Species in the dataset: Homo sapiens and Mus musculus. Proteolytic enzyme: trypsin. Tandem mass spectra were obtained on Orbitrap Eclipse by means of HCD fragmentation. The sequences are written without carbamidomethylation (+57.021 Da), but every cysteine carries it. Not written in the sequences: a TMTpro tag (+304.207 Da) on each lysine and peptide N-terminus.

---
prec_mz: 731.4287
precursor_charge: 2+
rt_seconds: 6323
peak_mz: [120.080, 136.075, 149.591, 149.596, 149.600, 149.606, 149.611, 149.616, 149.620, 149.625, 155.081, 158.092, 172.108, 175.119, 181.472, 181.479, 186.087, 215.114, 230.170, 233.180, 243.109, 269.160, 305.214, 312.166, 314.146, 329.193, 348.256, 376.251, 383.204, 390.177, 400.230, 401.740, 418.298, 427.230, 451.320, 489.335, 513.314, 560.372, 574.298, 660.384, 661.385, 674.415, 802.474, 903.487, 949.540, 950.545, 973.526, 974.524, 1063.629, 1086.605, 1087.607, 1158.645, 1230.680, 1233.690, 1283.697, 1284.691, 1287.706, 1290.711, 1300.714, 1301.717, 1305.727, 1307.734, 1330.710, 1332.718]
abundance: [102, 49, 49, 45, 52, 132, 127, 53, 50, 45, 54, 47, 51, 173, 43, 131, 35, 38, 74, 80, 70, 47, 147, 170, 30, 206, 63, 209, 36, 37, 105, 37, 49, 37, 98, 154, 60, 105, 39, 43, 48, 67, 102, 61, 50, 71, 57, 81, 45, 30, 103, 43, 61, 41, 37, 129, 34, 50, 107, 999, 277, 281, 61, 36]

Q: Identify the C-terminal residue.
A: Arginine [R].

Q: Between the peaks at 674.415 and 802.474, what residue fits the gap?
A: The distance between the peaks is 128.059, which fits the residue mass of glutamine (Q), 128.059.

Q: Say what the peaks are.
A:
* 175.119 = y1 +R
* 329.193 = y3 +PG
* 400.230 = y4 +A
* 513.314 = y5 +L
* 660.384 = y6 +F
* 973.526 = y9 +ANQ
* 1086.605 = y10 +L
* 376.251 = b1 +A
* 489.335 = b2 +L
* 560.372 = b3 +A
* 674.415 = b4 +N
* 802.474 = b5 +Q
* 949.540 = b6 +F
* 158.092 = y1-NH3
* 215.114 = y2-NH3
* 312.166 = y3-NH3
* 383.204 = y4-NH3
* 348.256 = a1
* 314.146 = internal-ANQ
* 390.177 = internal-NQF
* 427.230 = internal-LANQ
* 120.080 = imm(F)
* 305.214 = cleaved tag

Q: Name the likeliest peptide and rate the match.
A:
- ALANQFLAPGR - 99%